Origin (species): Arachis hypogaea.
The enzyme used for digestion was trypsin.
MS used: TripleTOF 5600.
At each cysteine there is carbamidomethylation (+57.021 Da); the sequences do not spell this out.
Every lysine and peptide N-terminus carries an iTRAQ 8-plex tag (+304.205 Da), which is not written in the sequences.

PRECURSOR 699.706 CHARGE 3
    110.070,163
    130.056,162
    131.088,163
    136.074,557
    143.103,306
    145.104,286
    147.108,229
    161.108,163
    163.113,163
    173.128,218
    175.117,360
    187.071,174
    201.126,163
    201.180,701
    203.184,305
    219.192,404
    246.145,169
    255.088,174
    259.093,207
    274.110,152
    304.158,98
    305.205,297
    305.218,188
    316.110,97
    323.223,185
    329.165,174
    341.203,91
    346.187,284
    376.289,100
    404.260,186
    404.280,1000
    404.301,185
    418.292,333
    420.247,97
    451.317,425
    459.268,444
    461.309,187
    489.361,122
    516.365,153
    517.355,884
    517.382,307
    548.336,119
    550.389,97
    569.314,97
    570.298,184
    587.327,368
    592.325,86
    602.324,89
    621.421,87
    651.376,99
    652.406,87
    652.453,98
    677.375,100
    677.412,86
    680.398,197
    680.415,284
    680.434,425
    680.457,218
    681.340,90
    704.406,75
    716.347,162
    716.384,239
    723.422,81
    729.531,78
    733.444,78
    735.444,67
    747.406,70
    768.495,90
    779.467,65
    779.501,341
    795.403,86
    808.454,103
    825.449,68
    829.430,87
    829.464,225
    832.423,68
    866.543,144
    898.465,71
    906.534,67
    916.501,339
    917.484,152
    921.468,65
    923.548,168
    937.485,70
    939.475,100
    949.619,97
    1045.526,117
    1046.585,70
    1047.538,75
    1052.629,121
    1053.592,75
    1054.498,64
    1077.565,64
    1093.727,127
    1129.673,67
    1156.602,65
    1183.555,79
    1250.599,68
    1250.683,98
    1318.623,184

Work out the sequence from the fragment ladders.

At charge 3+, a precursor m/z of 699.706 gives a neutral mass of 2096.096 Da.

y ladder from the C-terminus, baseline water + proton = 19.018:
y1 175.117: +156.099 = R
y3 346.187: +171.070 = possibly G + N
y4 459.268: +113.081 = L/I
y5 587.327: +128.059 = Q
y7 829.464: +242.137 = possibly E + L/I
y8 916.501: +87.037 = S
y9 1045.526: +129.025 = E
y 1318.623: +273.097 = possibly C(+57.02) + L/I, or S + W
What remains between the final y ion and the whole peptide (MH+)? 778.48 = a gap, not read here

In the b series, reading runs from the N-terminus and begins at a proton (1.007):
b1 404.280: +403.273 = V with the terminal +304.21
b2 517.355: +113.075 = L/I
b3 680.434: +163.079 = Y
b4 779.501: +99.067 = V
b5 866.543: +87.042 = S
b6 923.548: +57.005 = G

From b 923.548, y 1045.526 and the neutral mass: 129.04 = E

From these steps alone: VLYVSGEES[242.137 Da]QL[171.070 Da]R. Read L as L or I.

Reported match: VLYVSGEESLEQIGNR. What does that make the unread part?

242.137 Da is LE, whose residues add up to 242.127.
171.070 Da is GN, whose residues add up to 171.064.
Total: 2096.106 Da calculated, 2096.096 Da from the precursor.

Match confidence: 99%
Peak annotations: 136.07 (immonium Y) | 175.12 (y1) | 346.19 (y3) | 376.29 (a1) | 404.28 (b1) | 459.27 (y4) | 489.36 (a2) | 517.36 (b2) | 570.30 (y5-NH3) | 587.33 (y5) | 680.43 (b3) | 779.50 (b4) | 829.46 (y7) | 866.54 (b5) | 898.47 (y8-H2O) | 916.50 (y8) | 923.55 (b6) | 1045.53 (y9) | 1318.62 (y12)